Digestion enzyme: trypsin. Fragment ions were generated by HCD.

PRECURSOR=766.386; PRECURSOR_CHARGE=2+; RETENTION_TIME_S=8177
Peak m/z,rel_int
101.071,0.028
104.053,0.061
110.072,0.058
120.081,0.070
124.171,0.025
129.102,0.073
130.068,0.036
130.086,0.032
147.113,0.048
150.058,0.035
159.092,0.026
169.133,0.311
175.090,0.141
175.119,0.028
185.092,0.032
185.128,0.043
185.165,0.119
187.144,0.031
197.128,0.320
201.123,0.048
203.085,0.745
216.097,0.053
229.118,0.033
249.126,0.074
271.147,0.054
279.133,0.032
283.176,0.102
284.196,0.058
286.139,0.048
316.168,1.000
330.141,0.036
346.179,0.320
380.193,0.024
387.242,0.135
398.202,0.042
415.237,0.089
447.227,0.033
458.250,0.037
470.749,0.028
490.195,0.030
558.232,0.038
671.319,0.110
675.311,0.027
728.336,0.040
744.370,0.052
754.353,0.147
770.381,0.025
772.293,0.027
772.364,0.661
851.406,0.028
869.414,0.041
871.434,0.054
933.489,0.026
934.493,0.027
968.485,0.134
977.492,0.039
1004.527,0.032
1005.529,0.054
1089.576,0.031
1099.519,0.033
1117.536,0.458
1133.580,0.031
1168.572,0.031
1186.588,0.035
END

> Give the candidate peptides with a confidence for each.
MALVPGKDC[Carbamidomethyl]LTPVM
Estimated confidence: 99%

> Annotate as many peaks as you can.
150.058 y1+
249.126 y2+
346.179 y3+
447.227 y4+
1117.536 y10+
203.085 b2+
316.168 b3+
415.237 b4+
1186.588 b11+
1099.519 y10-H2O+
398.202 b8-NH3++
1168.572 b11-H2O+
175.090 a2+
387.242 a4+
169.133 internal VP-CO
185.128 internal AL
197.128 internal VP
283.176 internal PGK
284.196 internal ALV
490.195 internal DC[Carbamidomethyl]LT
558.232 internal PGKDC[Carbamidomethyl]
671.319 internal PGKDC[Carbamidomethyl]L
104.053 imm M

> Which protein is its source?
Leucine--tRNA ligase, mitochondrial (LARS2, Q15031), residues 333 to 346.